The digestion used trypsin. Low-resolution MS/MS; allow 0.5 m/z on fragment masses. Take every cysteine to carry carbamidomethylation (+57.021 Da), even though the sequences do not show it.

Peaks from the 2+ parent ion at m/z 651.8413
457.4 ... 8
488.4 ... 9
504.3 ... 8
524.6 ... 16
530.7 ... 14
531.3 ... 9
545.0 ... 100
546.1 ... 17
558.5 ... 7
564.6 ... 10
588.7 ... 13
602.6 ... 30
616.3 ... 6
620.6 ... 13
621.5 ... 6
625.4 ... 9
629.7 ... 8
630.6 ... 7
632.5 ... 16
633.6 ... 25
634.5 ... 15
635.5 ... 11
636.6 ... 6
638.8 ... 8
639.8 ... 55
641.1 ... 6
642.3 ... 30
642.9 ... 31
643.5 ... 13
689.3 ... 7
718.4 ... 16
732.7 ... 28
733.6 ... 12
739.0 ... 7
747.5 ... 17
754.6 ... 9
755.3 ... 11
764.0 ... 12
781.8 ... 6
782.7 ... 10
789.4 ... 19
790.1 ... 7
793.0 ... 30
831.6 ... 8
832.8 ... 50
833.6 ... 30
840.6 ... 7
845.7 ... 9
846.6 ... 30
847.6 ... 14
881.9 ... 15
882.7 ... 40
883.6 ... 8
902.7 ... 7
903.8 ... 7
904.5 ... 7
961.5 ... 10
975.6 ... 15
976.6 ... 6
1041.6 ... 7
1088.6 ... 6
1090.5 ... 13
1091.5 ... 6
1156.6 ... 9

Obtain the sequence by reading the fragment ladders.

Precursor neutral mass is 1301.668 Da (m/z 651.8413, charge state 2+).

y ions read from the C-terminal end; the starting point is water plus a proton (19.018):
y? 504.3: +485.3 = a stretch of undetermined residues
y? 632.5: +128.2 = K/Q
y? 747.5: +115.0 = D
y? 846.6: +99.1 = V
y? 975.6: +129.0 = E
y? 1088.6: +113.0 = L/I
Beyond the last y ion, up to the whole peptide (MH+): 214.1 = a mass that would fit D + V, or L/I + T

b series | from N-terminus | start H+ (1.007):
b? 457.4: +456.4 = a stretch of undetermined residues
b? 1041.6: +584.2 = a stretch of undetermined residues
b? 1156.6: +115.0 = D
MH+ less water exceeds the last b ion by 128.1, corresponding to K/Q

Joining the ladders at b 1041.6 and y 504.3: 242.2 = a mass that would fit E + L/I, or K/Q + N

So far the sequence reads [214.1]LEVD(K/Q)[242.2]D(K/Q), with masses in place of the unread parts. Mass does not tell L from I, so L stands for either.

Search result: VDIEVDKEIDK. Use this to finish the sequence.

VD accounts for the 214.1 gap (calc. 214.095).
EI accounts for the 242.2 gap (calc. 242.127).
Its calculated mass is 1301.671 Da, and the precursor gives 1301.668.

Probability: 99%
Fragment ions: 545.0 (y(9)(2+)), 642.9 (p-H2O(2+)), 846.6 (y(7)), 602.6 (y(10)(2+)), 747.5 (y(6)), 632.5 (y(5)), 975.6 (y(8)), 847.6 (y(7) iso1), 488.4 (y(8)(2+)), 1156.6 (b(10)), 504.3 (y(4)), 457.4 (b(4)), 1041.6 (b(9)), 976.6 (y(8) iso1), 1088.6 (y(9))